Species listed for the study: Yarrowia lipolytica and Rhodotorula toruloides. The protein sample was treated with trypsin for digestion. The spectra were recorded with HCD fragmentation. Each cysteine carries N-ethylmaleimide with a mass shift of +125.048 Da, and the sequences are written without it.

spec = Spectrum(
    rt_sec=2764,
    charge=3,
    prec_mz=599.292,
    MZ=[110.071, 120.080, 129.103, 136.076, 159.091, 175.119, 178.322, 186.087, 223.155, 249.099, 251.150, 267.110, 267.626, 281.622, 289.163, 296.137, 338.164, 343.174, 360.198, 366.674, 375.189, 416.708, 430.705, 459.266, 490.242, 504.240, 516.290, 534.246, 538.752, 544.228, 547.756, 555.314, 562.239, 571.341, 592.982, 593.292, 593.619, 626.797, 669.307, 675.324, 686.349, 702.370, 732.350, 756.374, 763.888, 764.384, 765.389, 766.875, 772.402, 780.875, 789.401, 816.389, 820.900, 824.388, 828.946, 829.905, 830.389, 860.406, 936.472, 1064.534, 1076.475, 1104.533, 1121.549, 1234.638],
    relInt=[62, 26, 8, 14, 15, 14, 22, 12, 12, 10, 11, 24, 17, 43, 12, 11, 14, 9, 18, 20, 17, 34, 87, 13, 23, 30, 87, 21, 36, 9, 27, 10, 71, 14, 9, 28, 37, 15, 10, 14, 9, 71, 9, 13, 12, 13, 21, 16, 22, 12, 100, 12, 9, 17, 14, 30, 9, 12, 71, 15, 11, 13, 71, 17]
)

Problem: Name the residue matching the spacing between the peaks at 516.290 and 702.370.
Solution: The gap comes to 186.080. The residue that fits is tryptophan (W), residue mass 186.079.

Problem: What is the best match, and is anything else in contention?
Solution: HETGHIGQFSWGVANR [99%]

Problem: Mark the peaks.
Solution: 175.119 y(1) +R, 289.163 y(2) +N, 360.198 y(3) +A, 459.266 y(4) +V, 516.290 y(5) +G, 702.370 y(6) +W, 789.401 y(7) +S, 936.472 y(8) +F, 1064.534 y(9) +Q, 1121.549 y(10) +G, 1234.638 y(11) +I, 686.349 y(12)^2 +H, 765.389 y(14)^2 +TG, 829.905 y(15)^2 +E, 267.110 b(2) +HE, 562.239 b(5) +TGH, 281.622 b(5)^2, 675.324 b(6) +I, 338.164 b(6)^2, 732.350 b(7) +G, 366.674 b(7)^2, 860.406 b(8) +Q, 430.705 b(8)^2, 504.240 b(9)^2 +F, 547.756 b(10)^2 +S, 669.307 b(12)^2 +WG, 343.174 y(3)-17, 1104.533 y(10)-17, 756.374 y(14)-18^2, 820.900 y(15)-18^2, 249.099 b(2)-18, 544.228 b(5)-18, 538.752 b(10)-18^2, 534.246 a(5), 593.292 precursor-18^3, 593.619 precursor-17^3, 186.087 int GQ, 223.155 int HI-28, 251.150 int HI, 296.137 int TGH, 110.071 imm H, 120.080 imm F, 159.091 imm W

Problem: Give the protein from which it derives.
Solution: Glutamine synthetase (RHTO0S_13e04434g, A0A061BC96, Rhodotorula toruloides), residues 301 to 316 (other genes whose proteins hold it: 2).

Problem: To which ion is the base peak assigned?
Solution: mz=789.401; ion=y(7); description=the last 7 residues (SWGVANR), charge 1+

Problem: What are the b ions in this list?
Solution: b2, b5, b6, b7, b8, b9, b10 and b12.

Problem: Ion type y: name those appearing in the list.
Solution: y1, y2, y3, y4, y5, y6, y7, y8, y9, y10, y11, y12, y14 and y15.